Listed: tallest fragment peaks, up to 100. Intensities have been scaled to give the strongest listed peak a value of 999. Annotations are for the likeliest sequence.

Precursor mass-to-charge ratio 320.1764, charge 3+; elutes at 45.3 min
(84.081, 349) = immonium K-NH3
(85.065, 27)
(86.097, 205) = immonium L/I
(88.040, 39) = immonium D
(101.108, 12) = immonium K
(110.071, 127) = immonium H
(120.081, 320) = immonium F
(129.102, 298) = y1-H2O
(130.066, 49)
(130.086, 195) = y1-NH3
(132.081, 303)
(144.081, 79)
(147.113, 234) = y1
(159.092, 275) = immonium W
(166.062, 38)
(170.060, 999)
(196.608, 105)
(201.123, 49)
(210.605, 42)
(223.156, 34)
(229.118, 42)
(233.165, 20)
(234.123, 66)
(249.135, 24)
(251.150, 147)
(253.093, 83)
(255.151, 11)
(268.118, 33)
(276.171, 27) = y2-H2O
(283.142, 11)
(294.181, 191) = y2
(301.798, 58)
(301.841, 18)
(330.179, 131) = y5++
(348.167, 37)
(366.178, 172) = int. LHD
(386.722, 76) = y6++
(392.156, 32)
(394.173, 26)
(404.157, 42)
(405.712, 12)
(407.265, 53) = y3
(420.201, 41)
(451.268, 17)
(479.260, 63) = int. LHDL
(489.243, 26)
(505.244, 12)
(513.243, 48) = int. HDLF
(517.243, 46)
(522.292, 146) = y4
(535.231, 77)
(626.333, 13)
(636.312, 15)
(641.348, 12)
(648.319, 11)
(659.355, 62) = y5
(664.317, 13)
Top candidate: WLHDLFK, almost certain
Mods: none
Chemical formula: C48H67N11O10
Error: +0.1 ppm
Share of listed intensity explained: 53%
Cleavages seen: 6 of 6
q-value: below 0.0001
Neutral mass: 957.507 Da

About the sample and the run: The sample comes from Sordaria macrospora. Sample details: strain: R19027 (wild type); genotype: wild type; genome: PRJNA391581; material: mycelium; time: 7 days; medium: BMM liquid medium; method: trypsin digestion, pH 8. Protease: trypsin.